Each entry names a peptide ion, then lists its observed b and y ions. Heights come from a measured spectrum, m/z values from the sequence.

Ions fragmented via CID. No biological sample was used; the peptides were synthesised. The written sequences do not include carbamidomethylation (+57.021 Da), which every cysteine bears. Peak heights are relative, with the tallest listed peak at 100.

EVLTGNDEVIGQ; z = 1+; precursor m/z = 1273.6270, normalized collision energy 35
416.250 (2) [y4]
500.271 (3) [b5]
545.293 (2) [y5]
614.314 (2) [b6]
660.320 (1) [y6]
729.341 (28) [b7]
774.363 (1) [y7]
831.384 (7) [y8]
858.384 (16) [b8]
932.432 (22) [y9]
957.452 (68) [b9]
1045.516 (34) [y10]
1070.536 (100) [b10]
1127.558 (40) [b11]
1144.584 (2) [y11]

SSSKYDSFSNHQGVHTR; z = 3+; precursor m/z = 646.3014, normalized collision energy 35
276.167 (4) [y2]
349.191 (2) [y6^2]
378.164 (1) [b7^2]
390.198 (3) [b4]
413.226 (12) [y3]
417.720 (10) [y7^2]
474.742 (4) [y8^2]
495.214 (2) [b9^2]
512.294 (5) [y4]
518.258 (6) [y9^2]
552.236 (2) [b10^2]
553.262 (13) [b5]
569.315 (47) [y5]
591.792 (9) [y10^2]
620.765 (12) [b11^2]
635.308 (64) [y11^2]
668.289 (15) [b6]
684.794 (28) [b12^2]
692.821 (32) [y12^2]
697.374 (29) [y6]
713.305 (3) [b13^2]
755.321 (2) [b7]
762.839 (7) [b14^2]
774.353 (100) [y13^2]
831.369 (7) [b15^2]
834.433 (7) [y7]
838.400 (15) [y14^2]
881.916 (27) [y15^2]
902.389 (2) [b8]
948.476 (2) [y8]
989.421 (2) [b9]
1035.508 (2) [y9]
1103.464 (6) [b10]
1240.523 (2) [b11]

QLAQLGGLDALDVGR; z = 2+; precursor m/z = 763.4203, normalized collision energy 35
232.140 (5) [y2]
242.150 (3) [b2]
313.187 (8) [b3]
331.209 (15) [y3]
441.246 (5) [b4]
446.236 (22) [y4]
554.330 (12) [b5]
559.320 (10) [y5]
607.330 (5) [y12^2]
611.351 (5) [b6]
630.357 (17) [y6]
642.849 (7) [y13^2]
668.373 (2) [b7]
745.384 (43) [y7]
781.457 (5) [b8]
858.468 (10) [y8]
896.484 (5) [b9]
915.489 (28) [y9]
967.521 (3) [b10]
972.511 (100) [y10]
1080.605 (7) [b11]
1085.595 (35) [y11]
1195.632 (7) [b12]
1213.654 (10) [y12]
1284.691 (15) [y13]
1294.700 (7) [b13]

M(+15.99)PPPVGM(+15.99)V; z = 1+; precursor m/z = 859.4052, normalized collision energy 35
518.264 (2) [y5]
538.269 (4) [b5]
595.291 (2) [b6]
615.317 (100) [y6]
712.370 (3) [y7]
742.326 (4) [b7]

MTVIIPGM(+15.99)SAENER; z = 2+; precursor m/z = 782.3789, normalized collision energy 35
332.164 (3) [b3]
418.204 (1) [y3]
445.248 (13) [b4]
503.717 (6) [y9^2]
547.247 (1) [y4]
558.332 (16) [b5]
560.259 (5) [y10^2]
616.801 (2) [y11^2]
655.385 (1) [b6]
666.335 (3) [y12^2]
705.316 (2) [y6]
859.442 (1) [b8]
909.373 (5) [y8]
1006.426 (100) [y9]
1119.510 (14) [y10]
1232.594 (3) [y11]

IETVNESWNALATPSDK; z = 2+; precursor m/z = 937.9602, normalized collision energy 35
344.182 (3) [b3]
349.172 (4) [y3]
401.719 (1) [y8^2]
443.250 (3) [b4]
446.225 (100) [y4]
547.272 (83) [y5]
557.293 (3) [b5]
618.309 (57) [y6]
686.336 (9) [b6]
716.839 (4) [y13^2]
731.393 (34) [y7]
766.373 (2) [y14^2]
773.368 (4) [b7]
802.430 (20) [y8]
816.897 (14) [y15^2]
881.418 (1) [y16^2]
916.473 (36) [y9]
959.447 (5) [b8]
1073.490 (7) [b9]
1102.553 (36) [y10]
1144.527 (17) [b10]
1189.585 (61) [y11]
1257.611 (30) [b11]
1318.627 (28) [y12]
1328.648 (50) [b12]
1429.696 (58) [b13]
1432.670 (49) [y13]
1531.739 (6) [y14]
1613.781 (2) [b15]
1632.786 (9) [y15]
1728.807 (1) [b16]

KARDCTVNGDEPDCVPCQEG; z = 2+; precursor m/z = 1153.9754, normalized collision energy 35
333.140 (2) [y3]
471.267 (12) [b4]
493.171 (2) [y4]
559.256 (2) [b10^2]
590.224 (96) [y5]
631.298 (2) [b5]
672.304 (3) [b12^2]
689.292 (12) [y6]
729.818 (1) [b13^2]
732.346 (5) [b6]
809.833 (2) [b14^2]
831.414 (13) [b7]
849.323 (14) [y7]
859.367 (8) [b15^2]
907.893 (3) [b16^2]
945.457 (18) [b8]
964.350 (14) [y8]
987.909 (5) [b17^2]
1002.479 (5) [b9]
1051.938 (13) [b18^2]
1054.409 (10) [y18^2]
1061.403 (48) [y9]
1089.928 (41) [y19^2]
1116.459 (40) [b19^2]
1117.505 (100) [b10]
1190.445 (22) [y10]
1246.548 (54) [b11]
1343.601 (9) [b12]
1362.494 (5) [y12]
1458.628 (43) [b13]
1476.537 (12) [y13]
1575.605 (8) [y14]
1618.658 (7) [b14]
1676.653 (2) [y15]
1717.727 (90) [b15]
1836.683 (4) [y16]
1951.710 (4) [y17]

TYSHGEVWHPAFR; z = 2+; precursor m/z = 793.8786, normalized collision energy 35
322.187 (2) [y2]
393.224 (3) [y3]
456.746 (1) [y7^2]
489.209 (7) [b4]
490.277 (100) [y4]
546.231 (5) [b5]
549.778 (5) [y9^2]
618.307 (55) [y10^2]
627.336 (56) [y5]
661.823 (66) [y11^2]
675.273 (24) [b6]
743.355 (7) [y12^2]
774.342 (37) [b7]
813.415 (69) [y6]
912.484 (43) [y7]
960.421 (34) [b8]
1041.526 (19) [y8]
1097.480 (73) [b9]
1098.548 (90) [y9]
1194.533 (2) [b10]
1235.607 (5) [y10]
1265.570 (3) [b11]
1322.639 (5) [y11]
1412.638 (7) [b12]

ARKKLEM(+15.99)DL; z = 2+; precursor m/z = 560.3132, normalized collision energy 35
228.146 (3) [b2]
247.129 (3) [y2]
356.240 (9) [b3]
363.735 (6) [b6^2]
394.164 (9) [y3]
437.252 (19) [b7^2]
446.744 (16) [y7^2]
484.335 (12) [b4]
494.766 (100) [b8^2]
523.207 (3) [y4]
524.795 (6) [y8^2]
597.419 (9) [b5]
726.462 (16) [b6]
764.386 (6) [y6]
892.481 (3) [y7]

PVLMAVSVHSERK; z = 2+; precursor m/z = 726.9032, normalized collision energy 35
303.214 (14) [y2]
310.213 (32) [b3]
421.728 (5) [y7^2]
432.257 (8) [y3]
441.253 (18) [b4]
471.262 (3) [y8^2]
506.780 (4) [y9^2]
511.279 (3) [b10^2]
512.290 (46) [b5]
519.289 (42) [y4]
572.301 (20) [y10^2]
611.359 (33) [b6]
628.843 (55) [y11^2]
653.850 (59) [b12^2]
656.347 (76) [y5]
678.377 (21) [y12^2]
698.391 (22) [b7]
755.416 (30) [y6]
797.459 (4) [b8]
842.448 (100) [y7]
934.518 (29) [b9]
941.516 (66) [y8]
1012.553 (62) [y9]
1021.550 (11) [b10]
1143.594 (34) [y10]
1150.593 (17) [b11]
1256.678 (16) [y11]
1306.694 (4) [b12]

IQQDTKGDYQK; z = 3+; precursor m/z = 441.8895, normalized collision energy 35
242.150 (20) [b2]
370.208 (4) [b3]
420.217 (100) [y7^2]
477.730 (6) [y8^2]
485.235 (28) [b4]
541.759 (57) [y9^2]
589.278 (2) [b10^2]
605.789 (28) [y10^2]
610.283 (11) [y5]

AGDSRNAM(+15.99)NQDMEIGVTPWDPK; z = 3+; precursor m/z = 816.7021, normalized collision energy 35
244.166 (6) [y2]
359.193 (6) [y3]
531.225 (6) [b10^2]
571.298 (3) [y10^2]
588.739 (17) [b11^2]
601.269 (3) [b6]
636.818 (6) [y11^2]
642.325 (51) [y5]
654.259 (14) [b12^2]
672.306 (6) [b7]
718.780 (80) [b13^2]
743.372 (66) [y6]
758.361 (14) [y13^2]
775.322 (100) [b14^2]
803.833 (31) [b15^2]
842.441 (23) [y7]
853.367 (60) [b16^2]
888.900 (3) [y15^2]
899.462 (100) [y8]
903.891 (80) [b17^2]
924.419 (3) [y16^2]
933.384 (6) [b9]
952.417 (6) [b18^2]
1012.546 (29) [y9]
1045.457 (17) [b19^2]
1061.443 (3) [b10]
1102.970 (89) [b20^2]
1141.589 (14) [y10]
1151.497 (3) [b21^2]
1160.520 (6) [y20^2]
1176.470 (3) [b11]
1272.629 (3) [y11]
1436.553 (3) [b13]